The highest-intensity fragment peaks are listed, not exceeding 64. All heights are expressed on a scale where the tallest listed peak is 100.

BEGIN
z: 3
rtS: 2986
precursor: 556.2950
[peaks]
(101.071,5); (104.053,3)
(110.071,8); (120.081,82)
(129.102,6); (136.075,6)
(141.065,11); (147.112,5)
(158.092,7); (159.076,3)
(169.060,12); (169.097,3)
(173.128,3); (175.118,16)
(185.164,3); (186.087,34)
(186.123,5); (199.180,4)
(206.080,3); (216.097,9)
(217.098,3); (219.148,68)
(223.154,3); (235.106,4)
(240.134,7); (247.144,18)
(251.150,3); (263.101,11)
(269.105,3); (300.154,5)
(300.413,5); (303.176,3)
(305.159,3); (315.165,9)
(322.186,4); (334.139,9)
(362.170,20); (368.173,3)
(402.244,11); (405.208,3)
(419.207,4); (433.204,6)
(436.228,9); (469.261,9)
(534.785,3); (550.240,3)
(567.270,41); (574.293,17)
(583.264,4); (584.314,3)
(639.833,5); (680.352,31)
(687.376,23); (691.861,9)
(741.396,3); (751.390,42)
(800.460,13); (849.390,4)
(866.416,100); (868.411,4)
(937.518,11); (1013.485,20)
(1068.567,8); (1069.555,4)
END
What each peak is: 175.118 (y1 +R), 303.176 (y3 +AG), 402.244 (y4 +V), 574.293 (y6 +GD), 687.376 (y7 +I), 800.460 (y8 +I), 937.518 (y9 +H), 469.261 (y9(2+)), 1068.567 (y10 +M), 534.785 (y10(2+)), 584.314 (y11(2+) +V), 691.861 (y13(2+) +SQ), 741.396 (y14(2+) +V), 186.087 (b2 +AN), 639.833 (y12-NH3(2+)), 169.060 (b2-NH3), 158.092 (a2), 315.165 (internal VSQ), 368.173 (internal VMH), 101.071 (immonium Q), 104.053 (immonium M), 110.071 (immonium H)
ID: ANVSQVMHIIGDVAGR, very high, 99%
PTMs: none
Formula: C70H119N23O22S
Theoretical neutral mass: 1665.8621 Da
Precursor mass error: +0.7 ppm
Share of listed intensity explained: 27%
Bond coverage: 11 of 15
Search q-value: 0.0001
Measured neutral mass: 1665.863 Da
Order taken from the database: A1-N2, S4-Q5, G11-D12, A14-G15
Likely co-fragmented peptide: VFDAIMNFR, charge 2, m/z 556.78; its peaks: 247.144 (b2), 322.186 (y2), 362.170 (b3), 433.204 (b4), 436.228 (y3), 567.270 (y4), 680.352 (y5), 751.390 (y6), 866.416 (y7), 1013.485 (y8)

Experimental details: The digesting enzyme was trypsin. The experiment used Q Exactive HF as its mass spectrometer.